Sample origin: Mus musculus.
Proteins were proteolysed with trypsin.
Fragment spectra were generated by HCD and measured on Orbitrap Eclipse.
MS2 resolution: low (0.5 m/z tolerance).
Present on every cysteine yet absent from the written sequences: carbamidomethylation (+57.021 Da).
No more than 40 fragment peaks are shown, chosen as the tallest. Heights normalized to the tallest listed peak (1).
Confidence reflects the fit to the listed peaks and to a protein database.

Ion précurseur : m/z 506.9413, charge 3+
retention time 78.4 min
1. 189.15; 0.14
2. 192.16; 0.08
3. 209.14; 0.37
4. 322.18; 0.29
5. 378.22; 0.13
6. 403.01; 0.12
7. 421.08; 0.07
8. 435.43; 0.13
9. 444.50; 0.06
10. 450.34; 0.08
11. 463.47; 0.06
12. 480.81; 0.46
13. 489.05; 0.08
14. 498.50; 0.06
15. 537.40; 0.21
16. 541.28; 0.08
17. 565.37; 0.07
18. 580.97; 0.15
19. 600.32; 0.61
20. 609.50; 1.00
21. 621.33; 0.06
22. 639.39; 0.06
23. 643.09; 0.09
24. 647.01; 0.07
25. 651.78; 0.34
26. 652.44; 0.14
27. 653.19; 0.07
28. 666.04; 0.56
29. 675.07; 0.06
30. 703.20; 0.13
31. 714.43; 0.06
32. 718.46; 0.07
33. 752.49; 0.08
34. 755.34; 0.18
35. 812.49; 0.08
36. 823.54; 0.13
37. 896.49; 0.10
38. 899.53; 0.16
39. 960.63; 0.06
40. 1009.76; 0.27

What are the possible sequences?
AHLLADMAHISGLVA
P(correct): 0.99

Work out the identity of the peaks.
189.15 y2 | 209.14 b2 | 322.18 b3 | 435.43 b4 | 621.33 b6 | 752.49 b7 | 823.54 b8 | 960.63 b9 | 480.81 b9++ | 537.40 b10++ | 580.97 b11++ | 609.50 b12++ | 666.04 b13++ | 444.50 b13+++ | 541.28 y6-H2O | 498.50 y10-H2O++ | 647.01 y13-H2O++ | 600.32 b12-H2O++

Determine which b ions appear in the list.
b2, b3, b4, b6, b7, b8, b9, b10, b11, b12 and b13.

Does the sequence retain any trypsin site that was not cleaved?
The peptide contains none.

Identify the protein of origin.
Serine hydroxymethyltransferase, mitochondrial (Shmt2, Q9CZN7), residues 246 to 260.